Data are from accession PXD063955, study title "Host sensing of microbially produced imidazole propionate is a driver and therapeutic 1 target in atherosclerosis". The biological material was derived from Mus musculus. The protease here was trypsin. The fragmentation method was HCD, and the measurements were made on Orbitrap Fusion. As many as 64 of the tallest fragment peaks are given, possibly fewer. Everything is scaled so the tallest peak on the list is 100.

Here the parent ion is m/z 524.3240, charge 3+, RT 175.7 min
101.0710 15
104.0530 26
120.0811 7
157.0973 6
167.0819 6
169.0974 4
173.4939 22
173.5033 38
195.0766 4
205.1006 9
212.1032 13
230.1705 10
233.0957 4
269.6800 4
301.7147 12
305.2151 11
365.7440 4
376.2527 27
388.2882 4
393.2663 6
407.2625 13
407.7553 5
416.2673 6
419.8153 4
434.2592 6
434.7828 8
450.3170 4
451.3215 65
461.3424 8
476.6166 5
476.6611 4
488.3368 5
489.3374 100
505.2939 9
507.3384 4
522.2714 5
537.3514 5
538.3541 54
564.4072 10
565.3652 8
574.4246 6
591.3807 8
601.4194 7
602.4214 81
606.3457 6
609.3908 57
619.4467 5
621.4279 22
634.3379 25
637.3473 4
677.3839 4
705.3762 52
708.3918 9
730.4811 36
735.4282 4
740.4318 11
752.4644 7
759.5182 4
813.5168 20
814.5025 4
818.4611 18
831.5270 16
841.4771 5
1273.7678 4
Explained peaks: Q immonium 101.07; M immonium 104.05; internal TM-CO 205.10; internal TM 233.10; y2++ 269.68; whole tag 305.22; b1 376.25; y1 451.32; a2 461.34; b2 489.34; y2 538.35; a3 574.42; y3-H2O 591.38; b3 602.42; y3 609.39; b4 730.48; y4 740.43; b5-H2O 813.52; b5-NH3 814.50; b5 831.53; y5 841.48
Best candidate: [TMTpro]-ALLQTMASK[TMTpro]
Assignment confidence: 0.99
Modified residues: a TMTpro tag on the N-terminus and a TMTpro tag on K9; Elemental formula: C57[13C]14H125N13[15N]4O19S; Share of listed intensity explained: 58%; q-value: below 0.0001; Protein's organism: Mus musculus; Neutral mass: 1569.950 Da